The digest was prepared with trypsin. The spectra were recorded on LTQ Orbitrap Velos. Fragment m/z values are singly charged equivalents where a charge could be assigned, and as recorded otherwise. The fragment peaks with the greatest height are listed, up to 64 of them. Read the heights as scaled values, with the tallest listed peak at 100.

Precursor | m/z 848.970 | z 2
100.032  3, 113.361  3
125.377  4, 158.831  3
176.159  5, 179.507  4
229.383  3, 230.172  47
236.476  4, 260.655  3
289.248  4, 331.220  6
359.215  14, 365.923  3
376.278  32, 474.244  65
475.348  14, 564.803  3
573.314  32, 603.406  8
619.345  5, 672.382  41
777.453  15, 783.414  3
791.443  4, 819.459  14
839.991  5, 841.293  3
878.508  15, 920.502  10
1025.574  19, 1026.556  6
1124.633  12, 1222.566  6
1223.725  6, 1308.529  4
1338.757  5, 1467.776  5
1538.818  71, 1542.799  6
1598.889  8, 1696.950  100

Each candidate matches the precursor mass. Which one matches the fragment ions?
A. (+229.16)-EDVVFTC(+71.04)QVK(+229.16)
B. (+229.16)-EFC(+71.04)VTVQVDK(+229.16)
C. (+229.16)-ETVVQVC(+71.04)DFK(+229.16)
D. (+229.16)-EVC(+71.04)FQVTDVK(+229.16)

It is A, (+229.16)-EDVVFTC(+71.04)QVK(+229.16). Matches (b and y ions) = 14 for A, 2 for B, 3 for C and 3 for D.

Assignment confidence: high, 99%
Annotation:
376.278: y1
475.348: y2
603.406: y3
777.453: y4
878.508: y5
1025.574: y6
1124.633: y7
1223.725: y8
359.215: b1
474.244: b2
573.314: b3
672.382: b4
819.459: b5
920.502: b6
331.220: a1
1696.950: precursor
230.172: whole tag